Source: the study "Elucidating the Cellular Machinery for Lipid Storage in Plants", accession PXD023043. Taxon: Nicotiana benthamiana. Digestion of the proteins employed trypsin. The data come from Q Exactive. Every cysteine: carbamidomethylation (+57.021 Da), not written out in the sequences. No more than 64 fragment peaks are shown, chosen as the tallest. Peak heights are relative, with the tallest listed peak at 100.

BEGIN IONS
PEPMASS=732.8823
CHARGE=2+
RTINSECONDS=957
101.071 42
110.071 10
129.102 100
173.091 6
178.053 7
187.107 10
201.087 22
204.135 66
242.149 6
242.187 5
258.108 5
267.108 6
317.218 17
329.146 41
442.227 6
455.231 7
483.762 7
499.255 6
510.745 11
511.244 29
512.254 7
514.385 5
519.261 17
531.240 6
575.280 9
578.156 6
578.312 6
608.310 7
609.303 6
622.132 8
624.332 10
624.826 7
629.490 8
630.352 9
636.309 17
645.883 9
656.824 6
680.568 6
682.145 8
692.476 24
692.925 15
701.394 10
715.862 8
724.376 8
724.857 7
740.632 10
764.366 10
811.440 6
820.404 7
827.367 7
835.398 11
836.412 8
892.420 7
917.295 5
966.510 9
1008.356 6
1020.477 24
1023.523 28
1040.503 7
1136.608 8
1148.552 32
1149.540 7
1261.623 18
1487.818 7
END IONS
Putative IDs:
* AEQLGHQAGQQIKG 99%
Chemical formula: C61H101N21O21
Monoisotopic mass: 1463.7481 Da
Precursor error: +1.3 ppm
Explained intensity: 55%
Cleavages seen: 11 of 13
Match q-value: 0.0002
Observed mass: 1463.750 Da
Residues whose order the peaks leave open: A1-E2, K13-G14
Identified fragments:
204.135 y2
101.071 Q immonium
329.146 b3
1148.552 b11
1023.523 y10
1020.477 b10
201.087 b2
1261.623 b12
317.218 y3
636.309 b6
510.745 b10^2
835.398 b8
187.107 y2-NH3
701.394 y7
624.332 y12-NH3^2
764.366 b7
110.071 H immonium
630.352 y6
966.510 y9
1136.608 y11
724.376 parent-NH3^2
483.762 y9^2
892.420 b9
608.310 a6
499.255 b5
242.149 int. QL
173.091 a2
442.227 b4
242.187 int. IK
258.108 int. EQ